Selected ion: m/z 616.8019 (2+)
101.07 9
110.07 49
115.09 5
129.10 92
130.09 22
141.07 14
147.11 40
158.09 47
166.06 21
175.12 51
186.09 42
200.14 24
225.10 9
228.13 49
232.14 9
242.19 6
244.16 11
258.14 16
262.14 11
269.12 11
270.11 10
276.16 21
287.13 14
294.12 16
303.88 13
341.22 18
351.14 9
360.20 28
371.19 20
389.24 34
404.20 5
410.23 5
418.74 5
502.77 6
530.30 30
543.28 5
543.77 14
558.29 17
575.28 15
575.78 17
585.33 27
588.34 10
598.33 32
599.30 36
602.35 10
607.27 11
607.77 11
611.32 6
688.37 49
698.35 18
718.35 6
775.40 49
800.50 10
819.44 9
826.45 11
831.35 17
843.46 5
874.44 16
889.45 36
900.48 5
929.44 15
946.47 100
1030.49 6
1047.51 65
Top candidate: NATGNSASGLGAGR (near certain)
Mods: none
Chemical formula: C47H81N19O20
Error: -1.0 ppm
Matched intensity: 45%
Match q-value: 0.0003
Source protein: Tectonin beta-propeller repeat-containing protein 1 (TECPR1, Q7Z6L1)
Position in protein: 439-452
Taxon: Homo sapiens
Precursor neutral mass: 1231.589 Da
Order not shown by the fragments: N1-A2, A7-S8, G9-L10, G11-A12
Peak identities: 158.09: a2 | 175.12: y1 | 186.09: b2 | 228.13: internal-GLG | 232.14: y2 | 258.14: internal-SGL | 269.12: b3-H2O | 270.11: b3-NH3 | 287.13: b3 | 360.20: y4 | 530.30: y6 | 688.37: y8 | 775.40: y9 | 889.45: y10 | 929.44: y11-NH3 | 946.47: y11 | 1030.49: y12-NH3 | 1047.51: y12

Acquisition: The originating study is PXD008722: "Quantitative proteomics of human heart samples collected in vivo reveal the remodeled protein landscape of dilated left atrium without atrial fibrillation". Species of origin: Homo sapiens. Sample details: material: right atrium biopsy; clinical group: mitral valve regurgitation; fraction: 3. Proteins were cut into peptides with trypsin. Spectra were acquired by HCD fragmentation; the instrument was Q Exactive.